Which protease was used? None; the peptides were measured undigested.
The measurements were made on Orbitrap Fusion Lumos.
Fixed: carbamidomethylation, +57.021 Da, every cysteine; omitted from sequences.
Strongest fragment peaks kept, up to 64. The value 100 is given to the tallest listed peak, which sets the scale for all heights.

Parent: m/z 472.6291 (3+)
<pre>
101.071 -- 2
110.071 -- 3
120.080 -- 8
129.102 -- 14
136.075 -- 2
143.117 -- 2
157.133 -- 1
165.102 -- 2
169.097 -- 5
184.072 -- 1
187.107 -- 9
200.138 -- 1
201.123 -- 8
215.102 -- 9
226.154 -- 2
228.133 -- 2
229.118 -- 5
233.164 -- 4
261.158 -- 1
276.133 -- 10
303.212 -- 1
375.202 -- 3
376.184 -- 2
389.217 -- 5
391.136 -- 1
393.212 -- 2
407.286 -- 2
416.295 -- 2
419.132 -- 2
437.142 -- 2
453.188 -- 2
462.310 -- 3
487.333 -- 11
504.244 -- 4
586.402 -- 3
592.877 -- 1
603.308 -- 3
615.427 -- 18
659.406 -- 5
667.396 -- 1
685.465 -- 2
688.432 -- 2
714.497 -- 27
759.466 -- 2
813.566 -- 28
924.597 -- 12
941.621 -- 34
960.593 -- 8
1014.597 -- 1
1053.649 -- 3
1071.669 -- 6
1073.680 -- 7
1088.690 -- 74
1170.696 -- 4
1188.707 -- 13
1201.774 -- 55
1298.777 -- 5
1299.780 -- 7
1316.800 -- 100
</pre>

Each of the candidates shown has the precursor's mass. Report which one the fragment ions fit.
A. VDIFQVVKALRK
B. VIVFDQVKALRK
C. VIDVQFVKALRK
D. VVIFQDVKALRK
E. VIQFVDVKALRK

Pick A, VDIFQVVKALRK.

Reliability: 0.99
Ion assignments: 1316.80 is y11; 1088.69 is y9; 1201.77 is y10; 941.62 is y8; 813.57 is y7; 714.50 is y6; 615.43 is y5; 129.10 is y1-H2O; 924.60 is y8-NH3; 487.33 is y4; 276.13 is internal FQ; 215.10 is b2; 187.11 is a2; 120.08 is imm. F; 201.12 is internal DI-CO; 1299.78 is y11-NH3; 1071.67 is y9-NH3; 389.22 is internal IFQ; 229.12 is internal DI; 233.16 is internal IF-CO; 504.24 is internal DIFQ; 603.31 is b5; 375.20 is internal FQV; 376.18 is internal DIF; 416.30 is y3; 407.29 is y7++; 101.07 is imm. Q; 228.13 is internal QV; 303.21 is y2; 261.16 is internal IF; 592.88 is y10-NH3++; 200.14 is y3-NH3++